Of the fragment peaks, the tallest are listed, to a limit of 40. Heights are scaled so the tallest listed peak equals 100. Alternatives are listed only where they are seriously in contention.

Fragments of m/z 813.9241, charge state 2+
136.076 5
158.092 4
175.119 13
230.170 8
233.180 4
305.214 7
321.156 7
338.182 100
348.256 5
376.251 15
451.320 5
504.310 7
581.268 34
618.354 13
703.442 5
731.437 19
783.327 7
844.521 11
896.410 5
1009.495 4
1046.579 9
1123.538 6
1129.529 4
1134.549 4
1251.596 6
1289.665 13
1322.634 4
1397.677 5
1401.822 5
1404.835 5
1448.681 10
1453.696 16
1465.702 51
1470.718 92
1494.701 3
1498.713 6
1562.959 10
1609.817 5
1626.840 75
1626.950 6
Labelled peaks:
mz,ion
136.076,Y immonium
158.092,y1-NH3
175.119,y1
305.214,whole tag
321.156,y2-NH3
338.182,y2
348.256,a1
376.251,b1
504.310,b2
581.268,y4
618.354,b3
703.442,a4
731.437,b4
783.327,y6
844.521,b5
896.410,y7
1009.495,y8
1046.579,b7
1123.538,y9
1251.596,y10
1289.665,b9
1626.840,precursor
Likeliest peptide: [TMTpro]-AQNLISDQDYR
Probability: 99%
Elemental formula: C63[13C]7H112N18[15N]2O24
Bonds covered: 8 of 10
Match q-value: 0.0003
Observed mass: 1625.834 Da
Residues whose order the peaks leave open: S6-D7, Q8-D9

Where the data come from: The sample was obtained from Python bivittatus. Recorded for this sample: material: heart ventricle tissue; mixed: pooled feeding timepoints (TMT multiplex). The peptides result from digestion with trypsin. The peptides were measured on Q Exactive HF-X. Charge deconvolution was applied to those fragments whose charge was readable.